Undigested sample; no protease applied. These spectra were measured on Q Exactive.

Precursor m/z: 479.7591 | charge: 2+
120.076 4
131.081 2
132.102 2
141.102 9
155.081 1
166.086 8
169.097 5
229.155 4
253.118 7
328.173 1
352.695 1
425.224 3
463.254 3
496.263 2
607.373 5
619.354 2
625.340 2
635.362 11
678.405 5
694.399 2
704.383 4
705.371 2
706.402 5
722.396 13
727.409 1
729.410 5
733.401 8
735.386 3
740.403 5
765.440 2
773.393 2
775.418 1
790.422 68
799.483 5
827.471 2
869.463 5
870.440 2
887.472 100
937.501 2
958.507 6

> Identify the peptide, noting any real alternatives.
APGNRPLSF (prob. 99%)

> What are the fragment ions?
a2: 141.102
internal-PG: 155.081
y1: 166.086
b2: 169.097
y2: 253.118
internal-GNR: 328.173
internal-PGNR: 425.224
y4: 463.254
b5: 496.263
y5: 619.354
internal-PGNRPL: 635.362
a7: 678.405
b7: 706.402
y6: 733.401
y7-NH3: 773.393
b8-H2O: 775.418
y7: 790.422
y8-H2O: 869.463
y8-NH3: 870.440
y8: 887.472
parent: 958.507

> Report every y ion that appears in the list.
y1, y2, y4, y5, y6, y7 and y8.

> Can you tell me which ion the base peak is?
The identity of the m/z 887.472 peak is y8: the last 8 residues (PGNRPLSF), charge 1+.

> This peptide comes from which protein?
Fc receptor-like B (FCRLB, Q6BAA4), residues 308 to 316.